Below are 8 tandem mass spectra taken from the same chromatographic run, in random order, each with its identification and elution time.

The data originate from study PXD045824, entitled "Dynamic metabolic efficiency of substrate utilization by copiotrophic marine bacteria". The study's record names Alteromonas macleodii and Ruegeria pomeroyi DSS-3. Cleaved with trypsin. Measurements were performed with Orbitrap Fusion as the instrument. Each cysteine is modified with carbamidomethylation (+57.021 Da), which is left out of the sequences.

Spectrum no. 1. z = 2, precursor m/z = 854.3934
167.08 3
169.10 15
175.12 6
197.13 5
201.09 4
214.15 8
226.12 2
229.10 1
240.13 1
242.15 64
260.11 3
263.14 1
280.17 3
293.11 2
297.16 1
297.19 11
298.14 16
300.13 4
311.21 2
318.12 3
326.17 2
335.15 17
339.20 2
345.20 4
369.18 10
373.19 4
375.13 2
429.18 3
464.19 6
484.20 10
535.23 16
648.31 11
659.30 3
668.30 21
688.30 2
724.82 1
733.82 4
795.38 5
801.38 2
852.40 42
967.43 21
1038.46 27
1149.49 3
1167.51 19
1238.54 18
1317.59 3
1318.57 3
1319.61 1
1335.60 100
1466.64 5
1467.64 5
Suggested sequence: AGIMPAEADGFIAECR (near certain, 99%)
Peak annotations:
mz,ion
169.10,int. PA
175.12,y1
201.09,int. AE
214.15,a3
229.10,int. MP
242.15,b3
298.14,int. PAE
300.13,int. MPA
318.12,y2-NH3
335.15,y2
345.20,a4
369.18,int. PAEA
373.19,b4
429.18,int. MPAE
464.19,y3
484.20,int. PAEAD
535.23,y4
648.31,y5
659.30,y12-H2O^2
668.30,y12^2
724.82,y13-H2O^2
733.82,y13^2
795.38,y6
852.40,y7
967.43,y8
1038.46,y9
1149.49,y10-H2O
1167.51,y10
1238.54,y11
1317.59,y12-H2O
1318.57,y12-NH3
1335.60,y12
1466.64,y13
1467.64,y13 iso1
Recorded at 98.5 min

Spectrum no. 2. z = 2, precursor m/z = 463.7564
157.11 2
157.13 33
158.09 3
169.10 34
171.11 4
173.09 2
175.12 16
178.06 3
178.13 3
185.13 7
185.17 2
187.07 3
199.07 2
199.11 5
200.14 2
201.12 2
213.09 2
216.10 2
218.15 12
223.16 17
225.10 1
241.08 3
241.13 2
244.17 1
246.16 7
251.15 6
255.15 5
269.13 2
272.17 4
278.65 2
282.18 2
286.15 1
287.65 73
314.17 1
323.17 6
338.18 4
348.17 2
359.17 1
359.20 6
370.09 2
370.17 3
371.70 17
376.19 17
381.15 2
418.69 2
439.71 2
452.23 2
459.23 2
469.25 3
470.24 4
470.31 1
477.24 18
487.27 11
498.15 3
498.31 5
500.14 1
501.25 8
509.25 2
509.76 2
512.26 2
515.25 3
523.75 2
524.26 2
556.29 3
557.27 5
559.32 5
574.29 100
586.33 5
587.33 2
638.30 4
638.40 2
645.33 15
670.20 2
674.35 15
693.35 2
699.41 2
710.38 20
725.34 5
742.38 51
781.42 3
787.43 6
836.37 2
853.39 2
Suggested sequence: AIPAPTGGSR (near certain, 99%)
Peak annotations:
mz,ion
157.11,y1-H2O
157.13,a2
158.09,y1-NH3
169.10,int. PA
171.11,int. PT-CO
175.12,y1
185.13,b2
199.11,int. PT
216.10,int. TGG
278.65,y6-H2O^2
282.18,b3
287.65,y6^2
323.17,y7^2
359.17,y4-NH3
371.70,y8^2
376.19,y4
459.23,y5-H2O
477.24,y5
556.29,y6-H2O
557.27,y6-NH3
574.29,y6
645.33,y7
742.38,y8
Recorded at 39.2 min

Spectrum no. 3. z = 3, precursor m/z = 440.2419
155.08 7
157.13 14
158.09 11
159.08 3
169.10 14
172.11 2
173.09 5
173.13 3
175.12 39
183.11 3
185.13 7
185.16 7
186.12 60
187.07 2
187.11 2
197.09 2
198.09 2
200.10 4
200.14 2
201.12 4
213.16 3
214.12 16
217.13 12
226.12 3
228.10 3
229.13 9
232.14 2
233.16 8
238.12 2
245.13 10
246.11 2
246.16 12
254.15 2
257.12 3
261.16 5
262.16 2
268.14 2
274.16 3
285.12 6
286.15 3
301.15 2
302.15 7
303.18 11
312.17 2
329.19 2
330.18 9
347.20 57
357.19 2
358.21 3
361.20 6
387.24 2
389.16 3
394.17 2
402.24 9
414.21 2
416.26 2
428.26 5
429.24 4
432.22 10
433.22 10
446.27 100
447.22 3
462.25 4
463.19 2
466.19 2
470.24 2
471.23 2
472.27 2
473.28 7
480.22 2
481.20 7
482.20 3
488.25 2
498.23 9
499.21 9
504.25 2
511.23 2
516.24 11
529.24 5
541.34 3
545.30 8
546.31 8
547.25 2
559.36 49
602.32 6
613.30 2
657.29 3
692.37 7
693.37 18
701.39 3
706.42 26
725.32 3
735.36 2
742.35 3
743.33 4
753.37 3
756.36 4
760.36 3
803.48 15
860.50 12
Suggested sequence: NVSGTGPFIVTAR (near certain, 99%)
Peak annotations:
mz,ion
155.08,int. GP
158.09,y1-NH3
159.08,int. GT
169.10,int. VS-H2O
173.09,int. TA
173.13,int. VT-CO
175.12,y1
183.11,int. VT-H2O
185.16,int. IV-CO
186.12,a2
187.11,int. VS
197.09,b2-NH3
201.12,int. VT
213.16,int. IV
214.12,b2
217.13,int. PF-CO
228.10,int. SGT-H2O
229.13,y2-NH3
233.16,int. FI-CO
245.13,int. PF
246.11,int. SGT
246.16,y2
261.16,int. FI
301.15,b3
302.15,int. GPF
329.19,y3-H2O
330.18,y3-NH3
347.20,y3
358.21,int. PFI
402.24,y7^2
428.26,y4-H2O
429.24,y4-NH3
446.27,y4
472.27,y9-H2O^2
488.25,a6
498.23,b6-H2O
499.21,b6-NH3
516.24,b6
541.34,y5-H2O
559.36,y5
613.30,b7
706.42,y6
742.35,b8-H2O
743.33,b8-NH3
760.36,b8
803.48,y7
860.50,y8
Recorded at 78.3 min

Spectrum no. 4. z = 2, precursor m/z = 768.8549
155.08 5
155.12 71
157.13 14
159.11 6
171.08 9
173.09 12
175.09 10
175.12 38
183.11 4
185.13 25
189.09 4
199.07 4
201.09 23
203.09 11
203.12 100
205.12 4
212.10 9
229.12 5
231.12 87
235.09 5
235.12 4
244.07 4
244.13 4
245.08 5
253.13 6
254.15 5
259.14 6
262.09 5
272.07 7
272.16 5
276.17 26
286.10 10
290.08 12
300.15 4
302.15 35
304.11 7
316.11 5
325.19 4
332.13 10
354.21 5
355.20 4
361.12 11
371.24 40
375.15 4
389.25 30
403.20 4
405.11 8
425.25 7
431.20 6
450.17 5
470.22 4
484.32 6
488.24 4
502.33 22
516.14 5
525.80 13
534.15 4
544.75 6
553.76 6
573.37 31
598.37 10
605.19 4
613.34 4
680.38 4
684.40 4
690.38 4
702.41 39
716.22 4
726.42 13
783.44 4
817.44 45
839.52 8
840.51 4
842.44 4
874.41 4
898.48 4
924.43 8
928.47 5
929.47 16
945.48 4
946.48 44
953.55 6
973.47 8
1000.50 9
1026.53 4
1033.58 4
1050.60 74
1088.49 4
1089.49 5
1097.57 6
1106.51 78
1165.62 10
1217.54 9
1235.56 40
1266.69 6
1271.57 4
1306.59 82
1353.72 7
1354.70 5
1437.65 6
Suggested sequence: VMAECEDEALLTR (near certain, 99%)
Peak annotations:
mz,ion
173.09,int. AE-CO
175.09,int. MA-CO
175.12,y1
201.09,int. AE
203.09,int. MA
203.12,a2
231.12,b2
245.08,int. ED
259.14,y2-NH3
262.09,int. EC-CO
272.07,int. EC-H2O
276.17,y2
290.08,int. EC
302.15,b3
316.11,int. DEA
332.13,int. MAE
361.12,int. AEC
371.24,y3-H2O
389.25,y3
403.20,a4
405.11,int. CED
431.20,b4
484.32,y4-H2O
502.33,y4
534.15,int. ECED
544.75,y9-H2O^2
553.76,y9^2
573.37,y5
684.40,y6-H2O
702.41,y6
817.44,y7
928.47,y8-H2O
946.48,y8
1088.49,y9-H2O
1089.49,y9-NH3
1106.51,y9
1217.54,y10-H2O
1235.56,y10
1306.59,y11
Another precursor seems to contribute: LASTDPNLQNIPVR (2+), giving b2 185.13, b5 488.24, y5 598.37, y6 726.42, y8 953.55, y9 1050.60, y10 1165.62
Recorded at 77.4 min

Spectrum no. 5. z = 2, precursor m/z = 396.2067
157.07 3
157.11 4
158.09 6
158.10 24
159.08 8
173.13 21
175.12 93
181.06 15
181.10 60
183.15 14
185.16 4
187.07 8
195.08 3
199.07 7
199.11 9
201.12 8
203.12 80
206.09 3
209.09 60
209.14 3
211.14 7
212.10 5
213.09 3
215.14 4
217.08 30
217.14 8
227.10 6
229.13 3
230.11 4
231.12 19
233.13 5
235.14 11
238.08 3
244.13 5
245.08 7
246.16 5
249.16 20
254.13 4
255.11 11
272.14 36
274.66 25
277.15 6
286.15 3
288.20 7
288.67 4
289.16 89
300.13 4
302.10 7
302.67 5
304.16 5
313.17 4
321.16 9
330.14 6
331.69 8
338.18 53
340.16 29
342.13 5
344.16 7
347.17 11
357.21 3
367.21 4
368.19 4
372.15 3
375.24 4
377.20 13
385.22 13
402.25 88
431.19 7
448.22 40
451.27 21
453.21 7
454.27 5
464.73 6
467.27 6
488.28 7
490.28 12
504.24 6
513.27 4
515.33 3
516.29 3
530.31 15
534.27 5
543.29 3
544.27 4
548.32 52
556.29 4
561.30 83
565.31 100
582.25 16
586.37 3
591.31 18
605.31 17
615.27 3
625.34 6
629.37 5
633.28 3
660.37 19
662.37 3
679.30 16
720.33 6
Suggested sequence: MVITGDR (near certain, 99%)
Peak annotations:
mz,ion
157.11,y1-H2O
158.09,y1-NH3
175.12,y1
203.12,a2
231.12,b2
272.14,y2-H2O
330.14,y3-NH3
347.17,y3
431.19,y4-NH3
448.22,y4
543.29,y5-H2O
544.27,y5-NH3
561.30,y5
660.37,y6
Recorded at 44.0 min

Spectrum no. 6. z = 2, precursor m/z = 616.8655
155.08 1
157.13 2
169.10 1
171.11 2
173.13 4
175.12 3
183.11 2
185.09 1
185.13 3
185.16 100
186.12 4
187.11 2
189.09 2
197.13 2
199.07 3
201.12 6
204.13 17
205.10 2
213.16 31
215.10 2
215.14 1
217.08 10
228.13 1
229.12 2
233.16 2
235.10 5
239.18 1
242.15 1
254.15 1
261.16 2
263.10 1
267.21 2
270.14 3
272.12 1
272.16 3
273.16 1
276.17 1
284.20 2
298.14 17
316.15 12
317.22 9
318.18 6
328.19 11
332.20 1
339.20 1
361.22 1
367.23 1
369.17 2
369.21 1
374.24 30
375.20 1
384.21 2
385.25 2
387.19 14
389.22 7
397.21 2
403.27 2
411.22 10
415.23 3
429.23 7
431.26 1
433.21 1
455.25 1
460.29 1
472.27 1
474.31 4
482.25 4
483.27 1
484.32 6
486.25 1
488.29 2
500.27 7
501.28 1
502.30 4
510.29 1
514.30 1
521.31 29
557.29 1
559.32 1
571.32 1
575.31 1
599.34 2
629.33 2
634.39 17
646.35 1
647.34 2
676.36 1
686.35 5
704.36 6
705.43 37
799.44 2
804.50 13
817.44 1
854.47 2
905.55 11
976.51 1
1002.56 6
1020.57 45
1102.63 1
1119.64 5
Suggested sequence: LVDTVALFGLGK (near certain, 99%)
Peak annotations:
mz,ion
171.11,int. VA
173.13,int. TV-CO
183.11,int. TV-H2O
185.16,a2
186.12,y2-H2O
187.11,y2-NH3
189.09,int. DT-CO
199.07,int. DT-H2O
201.12,int. TV
204.13,y2
205.10,int. FG
213.16,b2
215.10,int. VD
217.08,int. DT
228.13,int. GLG
233.16,int. LF-CO
254.15,int. TVA-H2O
261.16,int. LF
272.16,int. TVA
284.20,int. VAL
298.14,int. VDT-H2O
316.15,int. VDT
317.22,y3
318.18,int. LFG
328.19,b3
332.20,int. ALF
374.24,y4
375.20,int. FGLG
387.19,int. DTVA
389.22,int. ALFG
411.22,b4-H2O
429.23,b4
431.26,int. VALF
510.29,b5-H2O
521.31,y5
599.34,b6
634.39,y6
705.43,y7
804.50,y8
905.55,y9
1002.56,y10-H2O
1020.57,y10
1119.64,y11
Recorded at 115.4 min

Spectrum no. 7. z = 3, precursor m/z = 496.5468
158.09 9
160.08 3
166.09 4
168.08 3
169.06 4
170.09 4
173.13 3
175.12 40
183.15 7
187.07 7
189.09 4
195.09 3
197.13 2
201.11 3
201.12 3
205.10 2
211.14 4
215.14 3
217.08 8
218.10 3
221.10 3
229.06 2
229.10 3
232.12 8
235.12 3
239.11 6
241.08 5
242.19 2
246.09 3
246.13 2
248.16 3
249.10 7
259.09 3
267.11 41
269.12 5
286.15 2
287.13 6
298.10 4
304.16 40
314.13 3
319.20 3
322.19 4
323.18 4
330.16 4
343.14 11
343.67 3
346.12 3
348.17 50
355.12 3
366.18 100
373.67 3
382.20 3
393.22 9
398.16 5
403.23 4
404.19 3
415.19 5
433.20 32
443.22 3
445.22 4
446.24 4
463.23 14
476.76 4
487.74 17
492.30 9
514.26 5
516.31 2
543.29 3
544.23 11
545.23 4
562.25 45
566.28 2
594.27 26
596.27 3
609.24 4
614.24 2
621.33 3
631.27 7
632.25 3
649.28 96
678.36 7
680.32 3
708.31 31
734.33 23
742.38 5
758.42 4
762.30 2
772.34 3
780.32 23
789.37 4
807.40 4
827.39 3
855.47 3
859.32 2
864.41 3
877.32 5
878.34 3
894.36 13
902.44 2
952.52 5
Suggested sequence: HEVPMNMSEEER (near certain, 99%)
Peak annotations:
mz,ion
158.09,y1-NH3
175.12,y1
189.09,int. SE-CO
197.13,int. VP
201.11,int. PM-CO
217.08,int. SE
218.10,int. MN-CO
229.10,int. PM
232.12,b4^2
239.11,a2
241.08,int. EE-H2O
246.09,int. MN
249.10,b2-H2O
259.09,int. EE
267.11,b2
286.15,y2-H2O
287.13,y2-NH3
304.16,y2
343.14,int. PMN
346.12,int. SEE
348.17,b3-H2O
366.18,b3
415.19,y3-H2O
433.20,y3
445.22,b4-H2O
463.23,b4
544.23,y4-H2O
562.25,y4
566.28,a5
594.27,b5
631.27,y5-H2O
632.25,y5-NH3
649.28,y5
680.32,a6
708.31,b6
762.30,y6-H2O
780.32,y6
894.36,y7
Another precursor seems to contribute: KGHHEAELKPLAQSHATK (4+), giving y2 248.16, y3 319.20, b3 323.18, y5 543.29, y7 742.38, y8 855.47, y9 952.52
Recorded at 51.5 min

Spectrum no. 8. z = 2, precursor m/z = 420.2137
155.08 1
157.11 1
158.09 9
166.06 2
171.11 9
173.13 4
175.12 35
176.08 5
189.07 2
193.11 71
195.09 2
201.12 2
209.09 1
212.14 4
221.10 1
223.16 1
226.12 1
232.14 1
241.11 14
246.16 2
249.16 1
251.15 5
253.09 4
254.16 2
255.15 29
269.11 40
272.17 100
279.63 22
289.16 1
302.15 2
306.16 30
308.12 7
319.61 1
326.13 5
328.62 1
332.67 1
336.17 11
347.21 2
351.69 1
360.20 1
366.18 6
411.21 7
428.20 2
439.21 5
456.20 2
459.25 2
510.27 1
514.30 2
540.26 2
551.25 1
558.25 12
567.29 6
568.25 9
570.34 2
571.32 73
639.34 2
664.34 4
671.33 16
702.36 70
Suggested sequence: HMGLEPR (near certain, 99%)
Peak annotations:
mz,ion
157.11,y1-H2O
158.09,y1-NH3
171.11,int. GL
175.12,y1
189.07,int. MG
241.11,a2
254.16,y2-H2O
255.15,y2-NH3
269.11,b2
272.17,y2
302.15,int. MGL
308.12,b3-H2O
326.13,b3
351.69,y6^2
411.21,prec-H2O^2
439.21,b4
514.30,y4
540.26,a5
568.25,b5
571.32,y5
702.36,y6
Recorded at 38.7 min